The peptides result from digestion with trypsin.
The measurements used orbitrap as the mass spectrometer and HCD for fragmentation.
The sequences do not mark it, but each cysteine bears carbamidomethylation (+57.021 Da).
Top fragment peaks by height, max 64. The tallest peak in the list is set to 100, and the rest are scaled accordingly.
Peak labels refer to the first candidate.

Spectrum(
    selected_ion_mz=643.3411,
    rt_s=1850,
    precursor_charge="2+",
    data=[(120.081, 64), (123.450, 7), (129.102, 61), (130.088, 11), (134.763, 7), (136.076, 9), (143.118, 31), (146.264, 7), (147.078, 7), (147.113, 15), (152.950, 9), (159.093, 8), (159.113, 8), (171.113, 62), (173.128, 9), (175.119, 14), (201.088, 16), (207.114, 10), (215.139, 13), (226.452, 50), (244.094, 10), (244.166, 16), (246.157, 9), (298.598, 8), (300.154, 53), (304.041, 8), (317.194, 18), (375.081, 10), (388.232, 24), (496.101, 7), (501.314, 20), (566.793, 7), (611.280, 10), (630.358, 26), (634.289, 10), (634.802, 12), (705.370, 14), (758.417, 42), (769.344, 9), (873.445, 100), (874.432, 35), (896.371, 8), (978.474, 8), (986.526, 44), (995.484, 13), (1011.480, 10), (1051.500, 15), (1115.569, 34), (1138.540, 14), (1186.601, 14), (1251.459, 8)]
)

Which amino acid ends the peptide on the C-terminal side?
Arginine (R).

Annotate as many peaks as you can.
143.118: a2
171.113: b2
175.119: y1
201.088: int AE
244.094: int DQ
246.157: y2
300.154: b3
317.194: y3
388.232: y4
501.314: y5
630.358: y6
758.417: y7
873.445: y8
986.526: y9
1115.569: y10
1186.601: y11

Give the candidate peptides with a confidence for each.
#1 VAELDQELAAAR, probability 99%

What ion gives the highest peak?
m/z 873.445 = y8; the last 8 residues (DQELAAAR), charge 1+.